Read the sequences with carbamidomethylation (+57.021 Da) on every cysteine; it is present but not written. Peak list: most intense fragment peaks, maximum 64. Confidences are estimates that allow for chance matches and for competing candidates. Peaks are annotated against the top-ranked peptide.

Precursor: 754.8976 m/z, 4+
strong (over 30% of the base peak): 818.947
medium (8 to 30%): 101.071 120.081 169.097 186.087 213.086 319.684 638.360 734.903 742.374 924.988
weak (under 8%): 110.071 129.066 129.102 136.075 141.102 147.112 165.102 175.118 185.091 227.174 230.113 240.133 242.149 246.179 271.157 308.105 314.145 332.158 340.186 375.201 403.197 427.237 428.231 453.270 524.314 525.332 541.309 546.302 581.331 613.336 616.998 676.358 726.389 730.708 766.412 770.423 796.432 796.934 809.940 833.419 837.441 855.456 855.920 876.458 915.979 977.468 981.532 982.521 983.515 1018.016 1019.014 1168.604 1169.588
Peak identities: 175.118 (y1), 541.309 (y5), 271.157 (y5++), 638.360 (y6), 319.684 (y6++), 796.432 (y8), 734.903 (y15++), 770.423 (y16++), 818.947 (y17++), 546.302 (y17+++), 876.458 (y18++), 924.988 (y19++), 616.998 (y19+++), 982.521 (y29+++), 169.097 (b2), 240.133 (b3), 403.197 (b4), 613.336 (b6), 742.374 (b7), 855.456 (b8), 983.515 (b9), 1168.604 (b11), 165.102 (y3-H2O++), 726.389 (y15-NH3++), 809.940 (y17-H2O++), 915.979 (y19-H2O++), 837.441 (b8-H2O), 1018.016 (b20-H2O++), 141.102 (a2), 375.201 (a4), 129.066 (int AG), 185.091 (int PD-CO), 186.087 (int QG), 213.086 (int PD), 230.113 (int AGT), 242.149 (int LQ), 314.145 (int QGQ), 332.158 (int PAY), 340.186 (int PLE), 453.270 (int PLEL), 581.331 (int PLELQ), 101.071 (immonium Q), 136.075 (immonium Y)
Call: APAYPLELQGQPDPAPRPGPPAGTPPPTAR
ID confidence: 99%
PTMs: none
Calculated monoisotopic mass: 3015.5567 Da
Precursor error: +1.5 ppm
Protein's organism: Homo sapiens
Observed mass: 3015.561 Da

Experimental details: Sample species: Homo sapiens. Conditions of this sample: material: ejaculated spermatozoa. enzyme=trypsin. Tandem mass spectra were obtained by HCD.